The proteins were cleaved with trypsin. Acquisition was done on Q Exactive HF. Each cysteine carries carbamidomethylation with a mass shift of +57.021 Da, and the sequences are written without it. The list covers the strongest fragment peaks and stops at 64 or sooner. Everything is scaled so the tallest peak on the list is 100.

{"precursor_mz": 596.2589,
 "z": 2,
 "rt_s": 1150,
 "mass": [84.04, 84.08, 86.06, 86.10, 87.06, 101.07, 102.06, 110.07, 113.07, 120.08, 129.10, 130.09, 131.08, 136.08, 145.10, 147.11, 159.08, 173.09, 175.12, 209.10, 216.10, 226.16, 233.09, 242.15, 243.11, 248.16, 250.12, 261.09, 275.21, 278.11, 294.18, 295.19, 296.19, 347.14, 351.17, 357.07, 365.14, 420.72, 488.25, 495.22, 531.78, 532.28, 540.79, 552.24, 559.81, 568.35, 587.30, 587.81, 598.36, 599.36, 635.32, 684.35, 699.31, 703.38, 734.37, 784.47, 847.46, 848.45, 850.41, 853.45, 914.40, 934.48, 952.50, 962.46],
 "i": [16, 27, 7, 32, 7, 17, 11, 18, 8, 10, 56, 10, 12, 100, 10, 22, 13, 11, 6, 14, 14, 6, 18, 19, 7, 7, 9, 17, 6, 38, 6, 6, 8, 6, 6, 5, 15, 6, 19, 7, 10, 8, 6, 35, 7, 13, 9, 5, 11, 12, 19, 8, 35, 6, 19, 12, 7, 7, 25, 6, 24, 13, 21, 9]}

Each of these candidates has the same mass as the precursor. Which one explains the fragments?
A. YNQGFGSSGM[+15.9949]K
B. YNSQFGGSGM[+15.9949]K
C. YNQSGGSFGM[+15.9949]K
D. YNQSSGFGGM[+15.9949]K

The answer is YNSQFGGSGM[+15.9949]K, option B. Matched b and y ions: 4 for A, 8 for B, 5 for C and 5 for D.

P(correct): 0.99
Annotated peaks: {"84.04": "imm Q-NH3", "84.08": "imm K-NH3", "87.06": "imm N", "101.07": "imm Q", "120.08": "imm F", "129.10": "y(1)-H2O+", "130.09": "y(1)-NH3+", "136.08": "imm Y", "147.11": "y(1)+", "250.12": "a(2)+", "261.09": "b(2)-NH3+", "278.11": "b(2)+", "347.14": "b(3)-H2O+", "351.17": "y(3)+", "365.14": "b(3)+", "488.25": "y(6)-CH4SO+", "495.22": "y(5)+", "552.24": "y(6)+", "635.32": "y(7)-CH4SO+", "699.31": "y(7)+", "850.41": "y(9)-CH4SO+", "914.40": "y(9)+"}